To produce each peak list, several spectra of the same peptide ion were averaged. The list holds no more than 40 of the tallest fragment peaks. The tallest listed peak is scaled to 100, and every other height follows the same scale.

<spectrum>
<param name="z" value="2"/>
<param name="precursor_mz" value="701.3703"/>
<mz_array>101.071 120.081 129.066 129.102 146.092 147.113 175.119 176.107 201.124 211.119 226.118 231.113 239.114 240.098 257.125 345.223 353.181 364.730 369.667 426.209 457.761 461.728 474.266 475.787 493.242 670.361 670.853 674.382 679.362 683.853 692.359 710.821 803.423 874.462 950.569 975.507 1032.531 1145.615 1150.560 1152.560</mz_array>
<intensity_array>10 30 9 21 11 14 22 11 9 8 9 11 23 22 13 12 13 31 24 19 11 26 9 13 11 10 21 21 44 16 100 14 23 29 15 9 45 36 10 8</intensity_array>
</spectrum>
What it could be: {"QQLGTAESLELGR": "secure, 99%"}
Mods: none
Molecular formula: C58H100N18O22
Share of listed intensity explained: 50%
Protein: Putative acyl-CoA dehydrogenase AidB (aidB, P33224)
Residues: 48-60
Species: Escherichia coli
Residues whose order the peaks leave open: S8-L9, L11-G12
Identified fragments:
692.36  precursor-H2O^2
1032.53  y10
1145.62  y11
874.46  y8
803.42  y7
239.11  b2-H2O
240.10  b2-NH3
175.12  y1
674.38  y6
257.13  b2
353.18  b3-NH3
345.22  y3
101.07  a1
201.12  internal-SL
975.51  y9
474.27  y4

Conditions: Species of origin: Escherichia coli. Peptides were fragmented with HCD.